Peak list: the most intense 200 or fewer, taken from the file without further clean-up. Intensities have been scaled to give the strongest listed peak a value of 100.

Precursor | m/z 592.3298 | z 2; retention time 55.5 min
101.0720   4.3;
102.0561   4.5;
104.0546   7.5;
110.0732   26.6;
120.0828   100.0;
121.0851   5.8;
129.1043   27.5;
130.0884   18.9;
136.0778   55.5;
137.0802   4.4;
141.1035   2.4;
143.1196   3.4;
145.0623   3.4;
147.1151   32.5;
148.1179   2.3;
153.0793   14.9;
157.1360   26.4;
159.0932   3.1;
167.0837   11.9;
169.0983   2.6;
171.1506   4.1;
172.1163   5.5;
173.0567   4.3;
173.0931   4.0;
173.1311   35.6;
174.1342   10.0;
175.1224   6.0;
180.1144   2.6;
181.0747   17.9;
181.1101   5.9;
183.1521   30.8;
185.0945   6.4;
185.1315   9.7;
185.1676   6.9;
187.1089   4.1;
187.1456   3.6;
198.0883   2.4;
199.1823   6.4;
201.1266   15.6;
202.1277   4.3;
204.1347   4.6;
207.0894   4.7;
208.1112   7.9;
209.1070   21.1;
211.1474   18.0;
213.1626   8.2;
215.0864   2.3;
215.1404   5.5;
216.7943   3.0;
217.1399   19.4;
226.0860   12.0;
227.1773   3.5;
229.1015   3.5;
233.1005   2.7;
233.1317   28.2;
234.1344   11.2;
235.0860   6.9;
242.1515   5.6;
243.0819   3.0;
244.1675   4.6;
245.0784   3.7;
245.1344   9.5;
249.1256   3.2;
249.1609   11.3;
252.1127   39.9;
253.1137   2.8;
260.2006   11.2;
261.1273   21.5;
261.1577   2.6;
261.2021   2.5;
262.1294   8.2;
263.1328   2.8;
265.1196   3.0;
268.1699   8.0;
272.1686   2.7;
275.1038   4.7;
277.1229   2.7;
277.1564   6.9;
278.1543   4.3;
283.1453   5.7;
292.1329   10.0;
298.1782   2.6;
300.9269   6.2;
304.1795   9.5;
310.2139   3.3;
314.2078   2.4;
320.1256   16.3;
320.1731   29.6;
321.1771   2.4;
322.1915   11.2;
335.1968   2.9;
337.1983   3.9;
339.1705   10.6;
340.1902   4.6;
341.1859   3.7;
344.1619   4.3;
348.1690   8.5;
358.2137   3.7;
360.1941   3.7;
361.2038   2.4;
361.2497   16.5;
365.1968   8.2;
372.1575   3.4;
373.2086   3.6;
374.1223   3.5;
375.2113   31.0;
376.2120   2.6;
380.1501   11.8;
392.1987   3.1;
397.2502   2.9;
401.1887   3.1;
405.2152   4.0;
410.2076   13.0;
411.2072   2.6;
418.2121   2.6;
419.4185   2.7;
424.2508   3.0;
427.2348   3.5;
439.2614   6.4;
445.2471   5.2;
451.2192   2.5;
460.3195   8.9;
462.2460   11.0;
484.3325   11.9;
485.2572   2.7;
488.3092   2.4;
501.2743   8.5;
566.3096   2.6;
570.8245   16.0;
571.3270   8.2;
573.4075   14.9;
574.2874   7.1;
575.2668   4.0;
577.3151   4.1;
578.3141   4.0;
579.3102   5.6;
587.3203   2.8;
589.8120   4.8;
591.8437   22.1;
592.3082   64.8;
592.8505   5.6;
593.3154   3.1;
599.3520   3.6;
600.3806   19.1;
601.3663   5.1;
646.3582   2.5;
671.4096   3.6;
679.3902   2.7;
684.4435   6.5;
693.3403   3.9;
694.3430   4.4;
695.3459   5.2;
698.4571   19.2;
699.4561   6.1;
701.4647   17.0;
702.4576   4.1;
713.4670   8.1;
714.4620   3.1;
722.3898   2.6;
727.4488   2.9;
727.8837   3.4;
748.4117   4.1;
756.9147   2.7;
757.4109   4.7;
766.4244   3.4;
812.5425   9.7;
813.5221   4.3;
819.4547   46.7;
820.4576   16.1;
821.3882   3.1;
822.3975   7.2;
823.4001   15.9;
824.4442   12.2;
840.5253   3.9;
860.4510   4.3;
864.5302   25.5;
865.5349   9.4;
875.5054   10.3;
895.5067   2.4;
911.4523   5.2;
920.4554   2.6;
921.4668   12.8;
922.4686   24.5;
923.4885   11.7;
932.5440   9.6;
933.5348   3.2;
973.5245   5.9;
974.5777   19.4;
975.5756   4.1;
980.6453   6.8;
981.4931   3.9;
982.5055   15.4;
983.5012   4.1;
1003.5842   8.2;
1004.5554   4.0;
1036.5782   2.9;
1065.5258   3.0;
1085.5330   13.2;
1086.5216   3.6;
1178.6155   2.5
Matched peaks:
imm(M) 104.0546
imm(H) 110.0732
imm(F) 120.0828
imm(F) isotope 121.0851
y(1)-H2O 129.1043
y(1)-NH3 130.0884
y(1) 147.1151
y(1) isotope 148.1179
a(1) 153.0793
b(1) 181.0747
b(2) 252.1127
b(2) isotope 253.1137
y(2)-NH3 261.1273
y(2)-NH3 isotope 262.1294
y(2)-NH3 2nd isotope 263.1328
y(2) 278.1543
internal LSP 298.1782
a(3) 337.1983
b(3) 365.1968
y(3) 375.2113
y(3) isotope 376.2120
b(4) 462.2460
y(6) 722.3898
y(7) 819.4547
y(7) isotope 820.4576
y(8) 932.5440
y(9) 1003.5842
Putative peptide: (carb)-HALPFLSPMK (0.90)
Formula: C55H86N14O13S
Monoisotopic mass: 1182.6220 Da
Precursor mass error: +19.5 ppm
Intensity explained: 26%
Bonds covered: 7 of 9
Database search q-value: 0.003
From protein: L-lactate dehydrogenase (ldh, A0A2X0QQL6)
Species: Brochothrix thermosphacta
Precursor neutral mass: 1182.645 Da
Residues whose order the peaks leave open: F5-S7

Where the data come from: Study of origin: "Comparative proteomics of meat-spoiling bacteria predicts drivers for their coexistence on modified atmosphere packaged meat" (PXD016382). Proteins were digested with trypsin. Instrument: Q Exactive HF-X (fragmentation by HCD).